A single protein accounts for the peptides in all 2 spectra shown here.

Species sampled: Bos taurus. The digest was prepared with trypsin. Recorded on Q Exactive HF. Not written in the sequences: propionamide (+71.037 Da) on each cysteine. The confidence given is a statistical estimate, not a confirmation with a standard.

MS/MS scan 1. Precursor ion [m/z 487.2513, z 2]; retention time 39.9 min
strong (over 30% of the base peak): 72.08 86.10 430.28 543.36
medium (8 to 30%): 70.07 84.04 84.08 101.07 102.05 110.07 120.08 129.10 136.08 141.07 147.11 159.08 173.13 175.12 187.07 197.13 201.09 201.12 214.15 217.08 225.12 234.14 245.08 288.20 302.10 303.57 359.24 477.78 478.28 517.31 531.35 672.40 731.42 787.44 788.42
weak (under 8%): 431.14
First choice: ADDELAALR [99%]
Ion assignments: {"175.12": "y1", "288.20": "y2", "359.24": "y3", "430.28": "y4", "543.36": "y5", "672.40": "y6", "787.44": "y7", "187.07": "b2", "302.10": "b3", "431.14": "b4", "159.08": "a2", "217.08": "int DE-CO", "245.08": "int DE", "84.04": "imm E-H2O", "86.10": "imm L/I", "102.05": "imm E"}

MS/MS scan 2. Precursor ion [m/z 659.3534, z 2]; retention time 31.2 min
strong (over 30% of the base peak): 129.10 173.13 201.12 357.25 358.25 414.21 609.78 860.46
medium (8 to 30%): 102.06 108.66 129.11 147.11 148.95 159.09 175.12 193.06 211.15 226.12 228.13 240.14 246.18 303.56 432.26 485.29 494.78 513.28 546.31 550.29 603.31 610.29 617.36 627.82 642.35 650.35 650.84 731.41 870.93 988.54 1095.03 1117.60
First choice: SLEKENLESLR [99%]
Ion assignments: {"175.12": "y1", "617.36": "y5", "731.41": "y6", "860.46": "y7", "988.54": "y8", "494.78": "y8(2+)", "1117.60": "y9", "201.12": "b2", "550.29": "y9-H2O(2+)", "173.13": "a2", "650.35": "p-H2O(2+)", "650.84": "p-NH3(2+)", "102.06": "imm E", "129.11": "imm R"}

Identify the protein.
Nestin (NES, A0AAA9SDR8).